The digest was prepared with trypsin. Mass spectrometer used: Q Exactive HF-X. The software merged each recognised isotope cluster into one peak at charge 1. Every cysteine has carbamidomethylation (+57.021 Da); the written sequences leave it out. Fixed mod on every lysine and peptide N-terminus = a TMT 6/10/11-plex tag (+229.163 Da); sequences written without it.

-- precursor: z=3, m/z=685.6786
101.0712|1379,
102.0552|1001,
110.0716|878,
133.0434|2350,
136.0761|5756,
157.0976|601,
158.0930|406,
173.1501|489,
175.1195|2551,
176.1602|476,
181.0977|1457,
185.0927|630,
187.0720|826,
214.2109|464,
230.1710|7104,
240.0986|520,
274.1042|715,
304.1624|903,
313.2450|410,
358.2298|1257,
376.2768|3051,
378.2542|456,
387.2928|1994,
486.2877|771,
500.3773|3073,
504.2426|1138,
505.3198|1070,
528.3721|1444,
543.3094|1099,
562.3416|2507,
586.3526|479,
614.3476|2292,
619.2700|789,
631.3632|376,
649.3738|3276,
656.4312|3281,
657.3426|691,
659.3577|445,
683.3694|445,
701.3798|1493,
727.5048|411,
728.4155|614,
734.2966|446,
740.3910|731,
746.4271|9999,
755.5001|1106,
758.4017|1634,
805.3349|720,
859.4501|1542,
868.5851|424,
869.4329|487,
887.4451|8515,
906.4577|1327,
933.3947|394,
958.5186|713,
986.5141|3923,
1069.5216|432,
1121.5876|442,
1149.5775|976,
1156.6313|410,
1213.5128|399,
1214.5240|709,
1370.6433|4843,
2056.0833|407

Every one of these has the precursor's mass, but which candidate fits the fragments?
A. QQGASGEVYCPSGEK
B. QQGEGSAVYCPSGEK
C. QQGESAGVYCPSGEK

Answer: A
Looking at matched b and y ions, we get 16 for A, 13 for B and 13 for C.

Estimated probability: 0.99
Explained peaks: y1 (376.28) | y2 (505.32) | y3 (562.34) | y4 (649.37) | y5 (746.43) | y6 (906.46) | y7 (1069.52) | b1 (358.23) | b2 (486.29) | b3 (543.31) | b4 (614.35) | b5 (701.38) | b6 (758.40) | b7 (887.45) | b8 (986.51) | b9 (1149.58) | y4-H2O (631.36) | y5-H2O (728.42) | b5-H2O (683.37) | b6-H2O (740.39) | b7-H2O (869.43) | a4 (586.35) | a7 (859.45) | a8 (958.52) | a9 (1121.59) | int PS-CO (157.10) | int PS (185.09) | int GE (187.07) | int SGE (274.10) | imm(Q) (101.07) | imm(E) (102.06) | imm(C(cam)) (133.04) | imm(Y) (136.08) | intact tag (230.17)